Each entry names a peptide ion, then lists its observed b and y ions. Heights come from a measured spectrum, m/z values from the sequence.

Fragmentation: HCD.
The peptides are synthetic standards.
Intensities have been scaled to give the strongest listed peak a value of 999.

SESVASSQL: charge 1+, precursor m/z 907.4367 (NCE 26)
217.082  170 "b2"
260.160  490 "y2"
304.114  320 "b3"
347.193  370 "y3"
403.182  490 "b4"
434.225  649 "y4"
474.219  909 "b5"
505.262  999 "y5"
561.251  500 "b6"
604.330  210 "y6"
648.284  290 "b7"
691.362  260 "y7"
776.342  599 "b8"

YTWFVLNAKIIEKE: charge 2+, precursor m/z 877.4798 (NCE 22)
148.060  50 "y1"
265.118  110 "b2"
276.155  450 "y2"
405.198  380 "y3"
451.198  200 "b3"
518.282  320 "y4"
598.266  250 "b4"
631.366  210 "y5"
652.385  100 "y11^2"
697.334  330 "b5"
745.424  999 "y12^2"
759.461  140 "y6"
795.948  220 "y13^2"
803.953  519 "b13^2"
810.419  130 "b6"
830.498  150 "y7"
944.541  370 "y8"
995.499  100 "b8"
1057.625  649 "y9"
1156.694  410 "y10"
1236.678  250 "b10"
1303.762  260 "y11"
1349.762  310 "b11"
1478.804  390 "b12"

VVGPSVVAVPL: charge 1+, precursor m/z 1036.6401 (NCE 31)
199.144  40 "b2"
229.155  110 "y2"
256.166  60 "b3"
328.223  20 "y3"
353.218  20 "b4"
440.250  440 "b5"
539.319  470 "b6"
638.387  190 "b7"
709.424  999 "b8"
808.493  280 "b9"

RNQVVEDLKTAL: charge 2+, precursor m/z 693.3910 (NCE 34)
132.102  20 "y1"
203.139  50 "y2"
271.151  10 "b2"
304.187  30 "y3"
399.210  30 "b3"
421.212  10 "b7^2"
432.282  70 "y4"
498.278  120 "b4"
541.801  20 "b9^2"
545.366  20 "y5"
592.325  350 "b10^2"
597.347  160 "b5"
627.844  110 "b11^2"
726.389  120 "b6"
841.416  999 "b7"
954.500  450 "b8"
1082.595  190 "b9"

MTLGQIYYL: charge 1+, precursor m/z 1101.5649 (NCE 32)
233.095  327 "b2"
295.165  291 "y2"
346.180  291 "b3"
403.201  345 "b4"
458.229  73 "y3"
531.260  999 "b5"
571.313  54 "y4"
644.344  527 "b6"
807.407  145 "b7"
970.470  54 "b8"

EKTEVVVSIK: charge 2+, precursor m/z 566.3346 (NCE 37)
147.113  960 "y1"
258.145  298 "b2"
260.197  376 "y2"
347.229  999 "y3"
359.193  130 "b3"
446.297  571 "y4"
488.235  26 "b4"
501.813  78 "y9^2"
545.366  428 "y5"
587.304  52 "b5"
644.434  234 "y6"
686.372  91 "b6"
773.477  221 "y7"
785.440  39 "b7"
872.472  39 "b8"
874.524  454 "y8"

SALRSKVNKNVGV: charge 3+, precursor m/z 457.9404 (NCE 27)
118.086  270 "y1"
159.076  210 "b2"
175.108  430 "y2"
274.176  40 "y3"
322.198  70 "b6^2"
365.216  120 "y7^2"
371.732  330 "b7^2"
388.219  10 "y4"
428.262  60 "b4"
428.754  30 "b8^2"
429.264  90 "y8^2"
492.801  130 "b9^2"
515.294  10 "b5"
516.314  100 "y5"
549.823  240 "b10^2"
550.830  90 "y10^2"
599.357  909 "b11^2"
607.372  549 "y11^2"
627.867  999 "b12^2"
630.357  360 "y6"
642.891  160 "y12^2"
643.389  400 "b6"
729.425  90 "y7"
742.457  30 "b7"
856.500  30 "b8"
984.595  10 "b9"

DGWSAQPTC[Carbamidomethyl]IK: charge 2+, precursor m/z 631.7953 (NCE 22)
147.113  70 "y1"
260.197  40 "y2"
359.135  330 "b3"
420.228  40 "y3"
446.167  150 "b4"
452.731  10 "y8^2"
517.204  100 "b5"
521.275  30 "y4"
545.771  160 "y9^2"
574.282  10 "y10^2"
618.328  999 "y5"
645.263  240 "b6"
746.387  310 "y6"
817.424  320 "y7"
904.456  729 "y8"
1003.394  20 "b9"
1116.478  40 "b10"

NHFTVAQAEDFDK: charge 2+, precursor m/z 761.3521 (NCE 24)
147.113  70 "y1"
252.109  999 "b2"
262.140  80 "y2"
399.178  430 "b3"
409.208  110 "y3"
500.225  140 "b4"
524.235  100 "y4"
599.294  110 "b5"
653.278  50 "y5"
670.331  100 "b6"
704.331  270 "y12^2"
724.315  120 "y6"
798.389  70 "b7"
852.373  100 "y7"
869.426  40 "b8"
923.411  360 "y8"
998.469  50 "b9"
1022.479  180 "y9"
1113.496  60 "b10"
1123.527  490 "y10"
1260.564  30 "b11"
1270.595  609 "y11"
1375.591  50 "b12"

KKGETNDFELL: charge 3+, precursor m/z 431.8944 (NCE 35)
129.102  579 "b2^2"
132.102  999 "y1"
245.186  150 "y2"
257.197  70 "b2"
387.193  290 "b7^2"
443.261  50 "b4"
460.727  70 "b8^2"
525.249  70 "b9^2"
544.309  50 "b5"
658.352  60 "b6"
773.379  250 "b7"
920.447  100 "b8"
1049.490  120 "b9"

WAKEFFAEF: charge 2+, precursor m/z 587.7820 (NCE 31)
166.086  999 "y1"
258.124  100 "b2"
295.129  60 "y2"
405.203  130 "b6^2"
440.721  100 "b7^2"
515.261  100 "b4"
662.330  110 "b5"
809.398  260 "b6"
880.435  400 "b7"
917.440  90 "y7"
988.477  110 "y8"
1009.478  190 "b8"

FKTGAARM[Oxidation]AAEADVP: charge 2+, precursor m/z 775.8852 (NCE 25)
116.071  50 "y1"
215.139  20 "y2"
276.171  30 "b2"
575.787  30 "b11^2"
611.306  40 "b12^2"
668.819  639 "b13^2"
718.354  999 "b14^2"
1275.600  10 "y13"
1336.631  30 "b13"
1435.700  20 "b14"